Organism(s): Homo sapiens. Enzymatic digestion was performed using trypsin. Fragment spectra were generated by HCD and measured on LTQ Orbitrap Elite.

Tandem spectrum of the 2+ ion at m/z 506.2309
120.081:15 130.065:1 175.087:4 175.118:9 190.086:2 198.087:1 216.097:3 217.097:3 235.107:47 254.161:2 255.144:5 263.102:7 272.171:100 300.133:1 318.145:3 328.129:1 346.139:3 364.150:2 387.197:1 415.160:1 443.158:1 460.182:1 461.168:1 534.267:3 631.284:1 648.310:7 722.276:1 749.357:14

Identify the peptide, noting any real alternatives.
{"DFTNFDPR": 0.99}

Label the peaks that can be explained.
175.12 = y1, 272.17 = y2, 387.20 = y3, 534.27 = y4, 648.31 = y5, 749.36 = y6, 263.10 = b2, 364.15 = b3, 254.16 = y2-H2O, 255.14 = y2-NH3, 631.28 = y5-NH3, 346.14 = b3-H2O, 460.18 = b4-H2O, 461.17 = b4-NH3, 722.28 = b6-H2O, 235.11 = a2, 198.09 = internal-TN-H2O, 216.10 = internal-TN, 120.08 = imm F

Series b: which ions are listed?
b2 and b3.

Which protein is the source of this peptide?
Carbonic anhydrase 2 (CA2, P00918), residues 174 to 181.

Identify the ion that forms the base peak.
m/z 272.171 is assigned as y2, that is, the last 2 residues (PR), charge 1+.

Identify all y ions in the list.
y1, y2, y3, y4, y5 and y6.